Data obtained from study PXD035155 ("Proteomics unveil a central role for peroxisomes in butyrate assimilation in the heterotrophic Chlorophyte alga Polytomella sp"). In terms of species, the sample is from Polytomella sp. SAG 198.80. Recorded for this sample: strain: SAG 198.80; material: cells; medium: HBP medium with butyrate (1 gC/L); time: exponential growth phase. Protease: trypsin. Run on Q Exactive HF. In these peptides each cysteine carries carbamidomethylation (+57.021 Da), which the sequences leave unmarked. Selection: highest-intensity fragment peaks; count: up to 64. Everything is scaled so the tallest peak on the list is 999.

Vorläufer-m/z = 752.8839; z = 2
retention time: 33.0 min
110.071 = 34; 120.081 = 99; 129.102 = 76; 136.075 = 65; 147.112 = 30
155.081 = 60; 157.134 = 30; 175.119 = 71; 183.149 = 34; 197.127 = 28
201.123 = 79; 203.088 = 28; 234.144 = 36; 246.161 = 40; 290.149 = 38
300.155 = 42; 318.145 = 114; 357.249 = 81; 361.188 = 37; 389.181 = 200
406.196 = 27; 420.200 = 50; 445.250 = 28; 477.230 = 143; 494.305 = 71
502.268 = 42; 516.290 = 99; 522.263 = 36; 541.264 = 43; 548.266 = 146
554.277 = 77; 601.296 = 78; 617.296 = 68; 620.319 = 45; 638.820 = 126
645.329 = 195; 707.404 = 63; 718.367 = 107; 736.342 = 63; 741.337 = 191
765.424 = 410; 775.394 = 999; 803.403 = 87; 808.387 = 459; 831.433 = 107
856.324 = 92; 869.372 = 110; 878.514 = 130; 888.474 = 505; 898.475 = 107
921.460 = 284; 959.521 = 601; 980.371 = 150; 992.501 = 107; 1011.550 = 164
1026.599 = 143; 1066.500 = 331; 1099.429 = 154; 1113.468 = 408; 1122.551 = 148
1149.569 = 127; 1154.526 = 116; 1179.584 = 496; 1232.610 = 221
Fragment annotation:
147.112 → y1 +K
234.144 → y2 +S
477.230 → y5 +GGE
548.266 → y6 +A
718.367 → y8 +GL
775.394 → y9 +G
888.474 → y10 +I
959.521 → y11 +A
1179.584 → y13 +GY
638.820 → y14++ +P
617.296 → b6
129.102 → y1-H2O
201.123 → a2
318.145 → int(PGY)
389.181 → int(PGYA)
502.268 → int(PGYAI)
136.075 → immonium Y
Putative peptide: DLPGYAIGGLAGGESK [confident, 99%]
PTMs: none
Calculated mass: 1503.7569 Da
Error: -2.4 ppm
Protein match: tRNA-guanosine(34) queuine transglycosylase (PPAR00522_LOCUS1397, A0A7S0Y7T7)
Precursor neutral mass: 1503.753 Da